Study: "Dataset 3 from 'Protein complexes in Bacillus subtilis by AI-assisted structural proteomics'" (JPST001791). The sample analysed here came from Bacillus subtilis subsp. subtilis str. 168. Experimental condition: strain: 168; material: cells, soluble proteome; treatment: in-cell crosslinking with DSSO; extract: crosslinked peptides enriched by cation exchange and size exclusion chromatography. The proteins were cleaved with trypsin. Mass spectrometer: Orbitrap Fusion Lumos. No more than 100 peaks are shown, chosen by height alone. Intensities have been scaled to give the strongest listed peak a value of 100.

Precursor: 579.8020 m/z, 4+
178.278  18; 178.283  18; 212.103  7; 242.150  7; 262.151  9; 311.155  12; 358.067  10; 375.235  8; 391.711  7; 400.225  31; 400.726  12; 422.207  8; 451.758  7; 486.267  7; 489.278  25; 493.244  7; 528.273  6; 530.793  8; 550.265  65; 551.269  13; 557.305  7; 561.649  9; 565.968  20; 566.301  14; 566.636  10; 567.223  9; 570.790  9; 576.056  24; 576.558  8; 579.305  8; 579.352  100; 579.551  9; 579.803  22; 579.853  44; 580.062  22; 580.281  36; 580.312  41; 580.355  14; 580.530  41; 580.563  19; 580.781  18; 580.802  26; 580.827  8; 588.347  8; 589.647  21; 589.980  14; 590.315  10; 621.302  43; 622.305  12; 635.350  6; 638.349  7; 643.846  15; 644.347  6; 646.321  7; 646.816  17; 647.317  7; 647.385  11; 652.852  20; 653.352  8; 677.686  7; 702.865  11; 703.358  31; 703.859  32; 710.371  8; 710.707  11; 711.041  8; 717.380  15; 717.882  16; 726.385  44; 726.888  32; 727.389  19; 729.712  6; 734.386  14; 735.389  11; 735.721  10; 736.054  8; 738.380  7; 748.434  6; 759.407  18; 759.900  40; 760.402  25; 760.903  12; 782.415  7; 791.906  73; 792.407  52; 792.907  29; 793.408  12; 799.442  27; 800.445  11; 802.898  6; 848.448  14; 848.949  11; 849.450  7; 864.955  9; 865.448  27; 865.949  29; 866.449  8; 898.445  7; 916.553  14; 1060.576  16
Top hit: HTIIPDRIEAGTFMIAGAAM(+15.99)GK - fairly confident, 90%
Modified residues: oxidation on M20; Chemical formula: C101H166N28O30S2; Calculated mass: 2315.1766 Da; Precursor mass error: +1.0 ppm; Matched intensity: 40%; Species: Bacillus subtilis; Order taken from the database: H1-T12, A19-K22
Peak labels: 242.150 = IAG internal, 311.155 = y7²⁺, 422.207 = y4, 486.267 = y6-CH4SO, 493.244 = y5, 528.273 = b14³⁺, 550.265 = y6, 551.269 = y6 isotope, 557.305 = y7-CH4SO, 565.968 = b15³⁺, 566.301 = b15³⁺ isotope, 566.636 = b15³⁺ 2nd isotope, 579.803 = precursor⁴⁺, 589.647 = b16³⁺, 589.980 = b16³⁺ isotope, 590.315 = b16³⁺ 2nd isotope, 621.302 = y7, 622.305 = y7 isotope, 643.846 = b12-H2O²⁺, 644.347 = b12-H2O²⁺ isotope, 652.852 = b12²⁺, 653.352 = b12²⁺ isotope, 717.380 = b13-H2O²⁺, 717.882 = b13-H2O²⁺ isotope, 726.385 = b13²⁺, 726.888 = b13²⁺ isotope, 727.389 = b13²⁺ 2nd isotope, 734.386 = y8, 735.389 = y8 isotope, 791.906 = b14²⁺, 792.407 = b14²⁺ isotope, 792.907 = b14²⁺ 2nd isotope, 793.408 = b14²⁺ 3rd isotope, 848.448 = b15²⁺, 848.949 = b15²⁺ isotope, 849.450 = b15²⁺ 2nd isotope